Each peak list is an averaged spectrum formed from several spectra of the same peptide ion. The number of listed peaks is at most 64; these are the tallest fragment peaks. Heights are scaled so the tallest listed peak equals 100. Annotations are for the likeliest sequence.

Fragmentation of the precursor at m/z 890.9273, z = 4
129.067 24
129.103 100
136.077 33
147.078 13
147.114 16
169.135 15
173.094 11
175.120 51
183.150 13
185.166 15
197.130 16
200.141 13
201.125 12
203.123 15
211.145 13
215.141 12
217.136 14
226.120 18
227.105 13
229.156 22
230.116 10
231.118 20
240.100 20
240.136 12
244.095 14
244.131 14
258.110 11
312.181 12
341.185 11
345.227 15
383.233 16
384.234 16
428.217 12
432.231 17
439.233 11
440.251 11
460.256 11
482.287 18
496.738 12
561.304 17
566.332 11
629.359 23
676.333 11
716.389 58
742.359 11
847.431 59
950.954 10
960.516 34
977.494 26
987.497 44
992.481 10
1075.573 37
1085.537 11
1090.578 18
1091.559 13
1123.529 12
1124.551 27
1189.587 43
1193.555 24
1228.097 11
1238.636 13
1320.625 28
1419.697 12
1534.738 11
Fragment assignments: 175.120 -> y(1) | 312.181 -> y(2) | 482.287 -> y(4) | 629.359 -> y(5) | 716.389 -> y(6) | 847.431 -> y(7) | 960.516 -> y(8) | 1189.587 -> y(10) | 1320.625 -> y(11) | 1419.697 -> y(12) | 1534.738 -> y(13) | 992.481 -> y(17)++ | 1085.537 -> y(19)++ | 240.100 -> b(2) | 439.233 -> b(4) | 676.333 -> b(18)+++ | 136.077 -> imm(Y)
Rank 1: E(pyro)QKADM(ox)VAHVFHSVASKYDVMNDLMSFGIHR [0.98]
Modifications: cyclisation to pyroglutamate on E1 and oxidation on M6; Calculated mass: 3559.6799 Da; Organism: Escherichia coli; Residues the ladder does not order: E1-Q2, K3-A4, D5-H12, S13-V14, A15-Y18, N22-D23, G28-I29

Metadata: The sample under study is from Escherichia coli. Fragmentation type: HCD.